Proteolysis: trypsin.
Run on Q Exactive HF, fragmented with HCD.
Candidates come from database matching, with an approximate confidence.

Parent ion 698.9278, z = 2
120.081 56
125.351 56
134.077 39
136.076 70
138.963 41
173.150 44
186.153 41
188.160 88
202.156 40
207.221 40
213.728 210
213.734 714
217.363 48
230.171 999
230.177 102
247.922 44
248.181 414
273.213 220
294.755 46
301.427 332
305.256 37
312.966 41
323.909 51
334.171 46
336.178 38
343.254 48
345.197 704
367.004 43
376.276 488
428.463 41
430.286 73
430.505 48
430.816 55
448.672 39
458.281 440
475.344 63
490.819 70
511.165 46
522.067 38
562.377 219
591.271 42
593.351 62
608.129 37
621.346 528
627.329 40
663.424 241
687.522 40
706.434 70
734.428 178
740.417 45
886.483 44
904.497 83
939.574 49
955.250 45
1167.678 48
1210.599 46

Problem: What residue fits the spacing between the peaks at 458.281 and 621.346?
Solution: It works out to 163.065, which fits tyrosine (Y) (residue mass 163.063).

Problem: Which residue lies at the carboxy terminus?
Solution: Lysine, symbol K.

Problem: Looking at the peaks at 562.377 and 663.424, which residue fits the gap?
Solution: The observed gap, 101.047, agrees with the residue mass of threonine (T), 101.048.

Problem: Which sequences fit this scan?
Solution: {"(+229.16)-DLYITSVK(+229.16)": 0.99}

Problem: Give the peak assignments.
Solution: 230.171: cleaved tag | 345.197: b1 | 621.346: b3 | 376.276: y1 | 458.281: b2 | 663.424: y4 | 562.377: y3 | 734.428: b4 | 904.497: b6-H2O | 430.286: a2 | 136.076: Imm-Y | 706.434: a4 | 475.344: y2 | 593.351: a3 | 939.574: y6

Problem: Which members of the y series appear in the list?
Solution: y1, y2, y3, y4 and y6.

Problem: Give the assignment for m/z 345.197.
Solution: The ion b1 accounts for m/z 345.197: the first residue (D), charge 1+.